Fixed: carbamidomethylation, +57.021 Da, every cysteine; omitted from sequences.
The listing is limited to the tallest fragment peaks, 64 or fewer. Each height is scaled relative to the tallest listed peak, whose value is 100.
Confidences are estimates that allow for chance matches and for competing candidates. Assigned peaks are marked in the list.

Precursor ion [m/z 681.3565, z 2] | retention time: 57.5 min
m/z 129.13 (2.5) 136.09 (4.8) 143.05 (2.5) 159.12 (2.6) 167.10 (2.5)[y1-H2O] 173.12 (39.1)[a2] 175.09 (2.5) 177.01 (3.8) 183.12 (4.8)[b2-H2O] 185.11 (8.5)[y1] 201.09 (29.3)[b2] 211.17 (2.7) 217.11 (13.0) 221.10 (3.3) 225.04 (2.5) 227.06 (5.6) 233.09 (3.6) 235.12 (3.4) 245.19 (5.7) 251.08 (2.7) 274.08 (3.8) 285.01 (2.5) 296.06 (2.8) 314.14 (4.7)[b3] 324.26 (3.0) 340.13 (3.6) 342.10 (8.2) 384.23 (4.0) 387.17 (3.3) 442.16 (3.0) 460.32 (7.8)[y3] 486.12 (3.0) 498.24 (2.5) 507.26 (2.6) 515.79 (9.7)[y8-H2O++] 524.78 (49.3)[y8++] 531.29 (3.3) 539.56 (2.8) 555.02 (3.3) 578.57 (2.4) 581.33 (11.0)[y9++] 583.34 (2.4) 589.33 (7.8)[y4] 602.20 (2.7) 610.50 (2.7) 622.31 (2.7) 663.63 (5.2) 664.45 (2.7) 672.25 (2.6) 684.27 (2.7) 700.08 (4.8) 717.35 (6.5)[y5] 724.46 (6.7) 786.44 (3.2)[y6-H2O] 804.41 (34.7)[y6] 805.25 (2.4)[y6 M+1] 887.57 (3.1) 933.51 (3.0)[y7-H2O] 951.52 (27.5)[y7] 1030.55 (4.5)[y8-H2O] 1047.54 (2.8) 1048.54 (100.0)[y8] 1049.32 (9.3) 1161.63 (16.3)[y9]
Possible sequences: {"TVLPFSQEFQR[Label:13C(6)15N(4)]": "firm, 99%"}
Calculated monoisotopic mass: 1360.7015 Da | Precursor error: -2.2 ppm | Bond coverage: 8 of 10 | Protein match: Cytoplasmic FMR1-interacting protein 1 (CYFIP1, Q7L576) | Protein positions: 867-877 | Species: Homo sapiens | Neutral mass: 1360.698 Da

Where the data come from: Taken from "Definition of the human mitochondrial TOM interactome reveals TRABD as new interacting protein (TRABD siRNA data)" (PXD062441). The sample was taken from Homo sapiens. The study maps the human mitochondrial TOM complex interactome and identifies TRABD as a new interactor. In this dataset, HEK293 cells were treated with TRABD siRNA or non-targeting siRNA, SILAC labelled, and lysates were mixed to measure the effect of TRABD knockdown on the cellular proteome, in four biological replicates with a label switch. Recorded for this sample: strain: HEK293 Flp-In T-REx; material: whole cell lysate; medium: SILAC DMEM high glucose with 10% dialyzed FBS; time: 72 h after siRNA transfection; silac mix: TRABD siRNA versus non-targeting siRNA. Protein cleavage by trypsin. The instrument was Orbitrap Ascend, and the fragmentation method was HCD. Fragment masses are of low resolution, good to about 0.5 m/z.